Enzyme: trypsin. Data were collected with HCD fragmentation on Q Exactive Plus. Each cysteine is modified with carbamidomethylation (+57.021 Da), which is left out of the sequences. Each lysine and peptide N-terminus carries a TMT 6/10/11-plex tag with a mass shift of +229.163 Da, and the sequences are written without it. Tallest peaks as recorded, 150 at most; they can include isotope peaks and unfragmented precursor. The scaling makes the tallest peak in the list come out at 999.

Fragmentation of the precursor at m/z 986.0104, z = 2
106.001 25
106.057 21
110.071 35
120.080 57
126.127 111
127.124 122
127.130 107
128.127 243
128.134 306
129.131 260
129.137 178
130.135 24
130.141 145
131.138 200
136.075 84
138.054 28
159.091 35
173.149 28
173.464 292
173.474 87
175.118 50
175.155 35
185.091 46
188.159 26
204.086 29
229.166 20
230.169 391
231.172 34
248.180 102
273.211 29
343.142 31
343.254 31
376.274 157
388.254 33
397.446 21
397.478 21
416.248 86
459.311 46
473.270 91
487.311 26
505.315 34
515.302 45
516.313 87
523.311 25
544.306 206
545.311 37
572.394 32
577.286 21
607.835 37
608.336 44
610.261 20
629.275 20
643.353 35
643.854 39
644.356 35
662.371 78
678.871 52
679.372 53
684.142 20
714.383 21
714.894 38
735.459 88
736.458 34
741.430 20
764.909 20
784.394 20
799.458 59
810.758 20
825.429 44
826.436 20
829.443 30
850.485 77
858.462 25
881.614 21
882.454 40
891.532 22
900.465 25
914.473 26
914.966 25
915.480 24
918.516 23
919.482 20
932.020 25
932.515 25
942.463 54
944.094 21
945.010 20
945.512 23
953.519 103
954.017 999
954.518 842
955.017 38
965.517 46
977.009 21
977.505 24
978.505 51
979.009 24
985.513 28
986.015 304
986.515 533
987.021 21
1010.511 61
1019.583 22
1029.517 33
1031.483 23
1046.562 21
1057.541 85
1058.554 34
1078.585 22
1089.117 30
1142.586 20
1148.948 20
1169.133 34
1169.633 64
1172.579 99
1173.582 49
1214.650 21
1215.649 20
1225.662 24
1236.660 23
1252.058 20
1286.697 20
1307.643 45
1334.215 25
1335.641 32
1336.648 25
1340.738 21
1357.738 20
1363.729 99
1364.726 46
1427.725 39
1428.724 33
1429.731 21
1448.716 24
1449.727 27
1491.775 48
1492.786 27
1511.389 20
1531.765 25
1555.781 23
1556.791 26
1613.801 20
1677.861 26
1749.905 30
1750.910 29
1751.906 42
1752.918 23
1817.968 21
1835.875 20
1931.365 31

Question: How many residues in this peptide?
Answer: Residue count: 13.

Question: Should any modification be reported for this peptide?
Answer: Yes, it has oxidation on M12.

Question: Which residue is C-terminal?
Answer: The residue is lysine (K).

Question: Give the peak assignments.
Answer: precursor-CH4SO^2+ at 954.02; precursor-CH4SO^2+ iso1 at 954.52; precursor^2+ iso1 at 986.52; intact tag at 230.17; reporter ion at 128.13; precursor^2+ at 986.02; reporter ion at 129.13; reporter ion at 128.13; b3 at 544.31; reporter ion at 131.14; reporter ion at 129.14; y1 at 376.27; reporter ion at 130.14; reporter ion at 127.12; reporter ion at 126.13; reporter ion at 127.13; y10-CH4SO at 1363.73; b9 at 1172.58; b2 at 473.27; y4-CH4SO at 735.46; a3 at 516.31; b1 at 416.25; b8 at 1057.54; imm. Y at 136.08; y5-CH4SO at 850.49; y4 at 799.46; b9 iso1 at 1173.58; y12-CH4SO at 1491.78; y10-CH4SO iso1 at 1364.73; y2-CH4SO at 459.31; y6-CH4SO at 965.52; a10 at 1307.64; y10 at 1427.73; precursor-CH4SO^2+ iso2 at 955.02; b3 iso1 at 545.31; imm. W at 159.09; intact tag iso1 at 231.17; y4-CH4SO iso1 at 736.46; y10 iso1 at 1428.72; y6 at 1029.52; a1 at 388.25; y3-CH4SO at 572.39; b10 at 1335.64; b6 at 829.44; y12-CH4SO iso1 at 1492.79; b11 iso1 at 1449.73; y12 iso1 at 1556.79; y5 at 914.47; b12-CH4SO at 1531.77; b10 iso1 at 1336.65; y2 at 523.31; y5 iso1 at 915.48; precursor-H2O^2+ iso1 at 977.51; reporter ion at 130.14; b11 at 1448.72; y12 at 1555.78; precursor^2+ iso2 at 987.02; y10 iso2 at 1429.73; precursor-H2O^2+ at 977.01; y7 at 1142.59; int PTSLDD at 629.28

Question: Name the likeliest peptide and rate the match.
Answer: WGAPTSLDDYLM[Oxidation]K (high)